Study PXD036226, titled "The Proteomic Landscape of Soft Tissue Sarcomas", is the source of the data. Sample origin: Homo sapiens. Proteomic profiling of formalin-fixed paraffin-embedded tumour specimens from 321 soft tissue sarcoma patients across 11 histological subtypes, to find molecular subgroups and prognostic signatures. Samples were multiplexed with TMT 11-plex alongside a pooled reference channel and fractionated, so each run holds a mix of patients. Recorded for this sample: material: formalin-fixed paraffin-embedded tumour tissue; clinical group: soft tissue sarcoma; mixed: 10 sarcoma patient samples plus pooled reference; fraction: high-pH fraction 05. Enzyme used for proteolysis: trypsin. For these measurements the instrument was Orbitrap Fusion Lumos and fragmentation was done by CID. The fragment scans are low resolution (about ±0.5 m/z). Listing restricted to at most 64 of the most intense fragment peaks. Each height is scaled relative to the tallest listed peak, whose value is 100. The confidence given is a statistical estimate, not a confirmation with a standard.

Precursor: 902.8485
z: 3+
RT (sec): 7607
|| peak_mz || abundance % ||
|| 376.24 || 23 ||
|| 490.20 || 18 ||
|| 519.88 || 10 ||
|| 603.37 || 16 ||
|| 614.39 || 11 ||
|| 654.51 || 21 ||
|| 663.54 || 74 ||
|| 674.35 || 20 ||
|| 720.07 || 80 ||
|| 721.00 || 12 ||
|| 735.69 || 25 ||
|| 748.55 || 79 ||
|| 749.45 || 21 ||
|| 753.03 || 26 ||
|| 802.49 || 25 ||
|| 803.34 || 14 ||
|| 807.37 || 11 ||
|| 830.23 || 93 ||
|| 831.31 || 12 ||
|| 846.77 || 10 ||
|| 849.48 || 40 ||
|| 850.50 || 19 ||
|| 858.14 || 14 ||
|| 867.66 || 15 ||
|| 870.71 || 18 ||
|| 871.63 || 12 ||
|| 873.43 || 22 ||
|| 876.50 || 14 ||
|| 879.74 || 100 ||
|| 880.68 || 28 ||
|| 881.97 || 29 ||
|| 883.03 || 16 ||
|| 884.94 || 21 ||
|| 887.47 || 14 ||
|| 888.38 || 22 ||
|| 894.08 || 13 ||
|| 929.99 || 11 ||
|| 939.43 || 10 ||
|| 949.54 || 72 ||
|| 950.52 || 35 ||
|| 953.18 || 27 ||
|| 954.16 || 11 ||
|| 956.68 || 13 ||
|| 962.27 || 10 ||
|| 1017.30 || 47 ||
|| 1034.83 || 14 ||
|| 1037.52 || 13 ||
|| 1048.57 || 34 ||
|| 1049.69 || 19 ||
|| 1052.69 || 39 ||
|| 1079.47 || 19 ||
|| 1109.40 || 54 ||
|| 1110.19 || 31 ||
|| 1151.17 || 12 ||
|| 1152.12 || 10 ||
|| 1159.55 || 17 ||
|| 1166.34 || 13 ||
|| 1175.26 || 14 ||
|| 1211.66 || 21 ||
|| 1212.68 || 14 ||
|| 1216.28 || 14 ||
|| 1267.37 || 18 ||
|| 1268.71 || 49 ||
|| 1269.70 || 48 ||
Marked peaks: {"y4": 490.20, "y5 +I": 603.37, "y6 +A": 674.35, "y7 +Q": 802.49, "y8 +F": 949.54, "y9 +V": 1048.57, "y10 +Y": 1211.66, "y11 +G": 1268.71, "y16 2+": 884.94, "b3 +(tmt)-LRD": 614.39, "b7 2+": 519.88, "b10 2+ +ASE": 663.54, "b11 2+ +L": 720.07, "b12 2+ +G": 748.55, "b13 2+ +Y": 830.23, "b14 2+ +V": 879.74, "b15 2+ +F": 953.18, "b16 2+ +Q": 1017.30, "b17 2+ +A": 1052.69, "b18 2+ +I": 1109.40, "b19 2+ +T": 1159.55, "b20 2+ +L": 1216.28, "y7 M+1": 803.34, "y8 M+1": 950.52, "y9 M+1": 1049.69, "y10 M+1": 1212.68, "y11 M+1": 1269.70}
Candidates, best first:
* (tmt)-LRDPEVVASELGYVFQAITLTR: 0.99
Modifications: a TMT 6/10/11-plex tag on the N-terminus; Formula: C120[13C]4H201N30[15N]O36; Theoretical neutral mass: 2705.4955 Da; Matched intensity: 62%; Backbone bonds with an ion: 14 of 21; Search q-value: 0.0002; Protein's organism: Homo sapiens; Observed mass: 2705.524 Da